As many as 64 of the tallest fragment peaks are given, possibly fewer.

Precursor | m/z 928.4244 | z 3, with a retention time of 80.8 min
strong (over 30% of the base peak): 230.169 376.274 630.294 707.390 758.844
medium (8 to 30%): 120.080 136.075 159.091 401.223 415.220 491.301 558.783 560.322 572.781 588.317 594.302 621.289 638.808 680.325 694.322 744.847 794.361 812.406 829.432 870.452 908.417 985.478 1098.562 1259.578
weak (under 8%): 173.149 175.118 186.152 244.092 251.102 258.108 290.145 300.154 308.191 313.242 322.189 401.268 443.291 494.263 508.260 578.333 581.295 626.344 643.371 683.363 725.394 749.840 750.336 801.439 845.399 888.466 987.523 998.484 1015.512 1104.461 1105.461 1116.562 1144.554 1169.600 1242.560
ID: [TMT6plex]-GRAEGEWEDQEALDYFS[Phospho]DK[TMT6plex]
Reliability: confident, 99%
Competing matches: none
Monoisotopic mass: 2782.2529 Da
Intensity explained: 81%
Protein match: Bcl-2-associated transcription factor 1 (BCLAF1, Q9NYF8)
Protein positions: 369-387
Species: Homo sapiens
Neutral mass: 2782.251 Da
Order not fixed by the main ion series: G1-R2, A3-E4, G5-E6, L13-D14, Y15-S17
Peaks accounted for:
| m/z | ion |
|---|---|
| 376.27 | y(1) +K[TMT6plex] |
| 491.30 | y(2) +D |
| 443.29 | b(2) +[TMT6plex]-GR |
| 643.37 | b(4) +AE |
| 322.19 | b(4)++ |
| 829.43 | b(6) +GE |
| 415.22 | b(6)++ |
| 1015.51 | b(7) +W |
| 508.26 | b(7)++ |
| 1144.55 | b(8) +E |
| 572.78 | b(8)++ |
| 1259.58 | b(9) +D |
| 630.29 | b(9)++ |
| 694.32 | b(10)++ +Q |
| 758.84 | b(11)++ +E |
| 794.36 | b(12)++ +A |
| 908.42 | b(14)++ +LD |
| 560.32 | y(3)-H3PO4 |
| 707.39 | y(4)-H3PO4 |
| 870.45 | y(5)-H3PO4 |
| 985.48 | y(6)-H3PO4 |
| 1098.56 | y(7)-H3PO4 |
| 1169.60 | y(8)-H3PO4 |
| 626.34 | b(4)-NH3 |
| 683.36 | b(5)-NH3 |
| 812.41 | b(6)-NH3 |
| 998.48 | b(7)-NH3 |
| 1242.56 | b(9)-NH3 |
| 621.29 | b(9)-H2O++ |
| 749.84 | b(11)-H2O++ |
| 750.34 | b(11)-NH3++ |
| 801.44 | a(6) |
| 987.52 | a(7) |
| 1116.56 | a(8) |
| 244.09 | internal-DQ |
| 258.11 | internal-QE |
| 300.15 | internal-ALD |
| 120.08 | F immonium |
| 136.08 | Y immonium |
| 159.09 | W immonium |
| 230.17 | tag ion |

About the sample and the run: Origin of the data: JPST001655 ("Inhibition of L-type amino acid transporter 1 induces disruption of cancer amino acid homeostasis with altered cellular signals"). The sample derives from Homo sapiens. Tryptic phosphopeptides enriched by Fe(III)-IMAC, TMT 10-plex labeled, mixed, high pH C18 fractionated; nano LC-MS/MS on Q Exactive, MS2-based TMT quantitation. Experimental condition: material: biliary tract cancer cells; strain: KKU-100; time: 15 min; extract: Fe(III)-IMAC phosphopeptide enrichment. Digestion protease: trypsin. Acquired on Q Exactive.